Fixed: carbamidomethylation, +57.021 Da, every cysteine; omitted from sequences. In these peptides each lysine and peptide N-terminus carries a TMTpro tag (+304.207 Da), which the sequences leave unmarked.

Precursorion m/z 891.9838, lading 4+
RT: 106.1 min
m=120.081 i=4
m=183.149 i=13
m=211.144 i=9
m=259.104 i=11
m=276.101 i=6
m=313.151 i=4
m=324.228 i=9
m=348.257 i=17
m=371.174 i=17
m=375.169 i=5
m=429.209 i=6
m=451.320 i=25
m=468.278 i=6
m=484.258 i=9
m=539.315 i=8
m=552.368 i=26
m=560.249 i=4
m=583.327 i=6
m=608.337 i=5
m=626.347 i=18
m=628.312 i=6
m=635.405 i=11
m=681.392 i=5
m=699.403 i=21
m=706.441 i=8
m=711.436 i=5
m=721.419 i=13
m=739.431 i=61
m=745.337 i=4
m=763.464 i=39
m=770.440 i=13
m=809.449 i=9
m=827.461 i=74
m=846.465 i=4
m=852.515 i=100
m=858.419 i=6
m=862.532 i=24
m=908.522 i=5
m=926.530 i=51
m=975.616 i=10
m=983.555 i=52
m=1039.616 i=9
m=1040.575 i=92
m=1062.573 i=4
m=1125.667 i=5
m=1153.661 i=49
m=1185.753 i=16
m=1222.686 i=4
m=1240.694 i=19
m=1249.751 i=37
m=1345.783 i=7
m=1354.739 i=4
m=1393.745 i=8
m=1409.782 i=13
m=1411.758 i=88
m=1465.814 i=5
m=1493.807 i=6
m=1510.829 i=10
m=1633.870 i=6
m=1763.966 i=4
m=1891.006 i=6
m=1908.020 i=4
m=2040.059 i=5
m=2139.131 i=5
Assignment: YASILMGISNGVGTLSGMVCPIIVGAM[+15.9949]TK
P(correct): 70%
Lower-ranked matches: YASILMGISNGVGTLSGMVCPLIVGAM[+15.9949]TK (25%)
Leucine and isoleucine cannot be told apart here.
Neutral mass: 3563.906 Da
Fragment annotation for the leading candidate: y1 451.320 | y2 552.368 | y3 699.403 | y4 770.440 | y5 827.461 | y6 926.530 | y7 1039.616 | y9 1249.751 | y10 1409.782 | b1 468.278 | b2 539.315 | b3 626.347 | b4 739.431 | b5 852.515 | b6 983.555 | b7 1040.575 | b8 1153.661 | b9 1240.694 | b10 1354.739 | b11 1411.758 | b12 1510.829 | y3-CH4SO 635.405 | y3-H2O 681.392 | y4-CH4SO 706.441 | y5-CH4SO 763.464 | y5-H2O 809.449 | y6-CH4SO 862.532 | y6-H2O 908.522 | y7-CH4SO 975.616 | y9-CH4SO 1185.753 | y10-CH4SO 1345.783 | b3-H2O 608.337 | b4-H2O 721.419 | b9-H2O 1222.686 | b11-H2O 1393.745 | b12-NH3 1493.807 | b15-H2O 1763.966 | b17-H2O 1908.020 | b18-NH3 2040.059 | b19-NH3 2139.131 | a4 711.436 | a8 1125.667 | int(PI-CO) 183.149 | int(PI) 211.144 | int(SNG) 259.104 | int(SGM) 276.101 | int(PII) 324.228 | int(CPI) 371.174 | int(SGMV) 375.169 | int(CPII) 484.258

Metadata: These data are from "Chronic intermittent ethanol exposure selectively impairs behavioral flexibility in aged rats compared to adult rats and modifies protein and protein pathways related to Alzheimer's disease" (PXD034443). Organism(s): Rattus norvegicus. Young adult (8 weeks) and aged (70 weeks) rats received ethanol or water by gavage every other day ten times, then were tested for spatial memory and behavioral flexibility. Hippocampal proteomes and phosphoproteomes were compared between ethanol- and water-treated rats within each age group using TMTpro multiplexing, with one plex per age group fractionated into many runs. Sample conditions: material: hippocampus; time: aged (70 weeks old at start); tmt mix: ethanol gavage and water gavage rats; fraction: 10. Cleavage enzyme: trypsin. Acquisition instrument: Q Exactive HF.